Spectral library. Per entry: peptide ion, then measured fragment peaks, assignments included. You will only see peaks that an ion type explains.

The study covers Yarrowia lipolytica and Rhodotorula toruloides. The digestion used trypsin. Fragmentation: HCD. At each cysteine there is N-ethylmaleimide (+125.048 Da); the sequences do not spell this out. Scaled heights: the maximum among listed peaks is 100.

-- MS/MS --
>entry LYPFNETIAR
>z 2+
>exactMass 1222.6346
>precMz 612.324
120.080/4 [immonium F]
136.075/22 [immonium Y]
175.118/5 [y1]
217.132/15 [int. PF-CO]
244.093/1 [int. NE]
245.127/9 [int. PF]
246.155/1 [y2]
249.159/32 [a2]
277.154/7 [b2]
359.171/3 [int. PFN]
359.240/2 [y3]
460.289/6 [y4]
465.245/2 [y8-H2O++]
465.738/3 [y8-NH3++]
474.250/100 [y8++]
488.215/2 [int. PFNE]
555.780/6 [y9++]
589.331/6 [y5]
703.372/28 [y6]
833.412/2 [y7-NH3]
850.439/21 [y7]
947.493/72 [y8]
ID confidence: 99%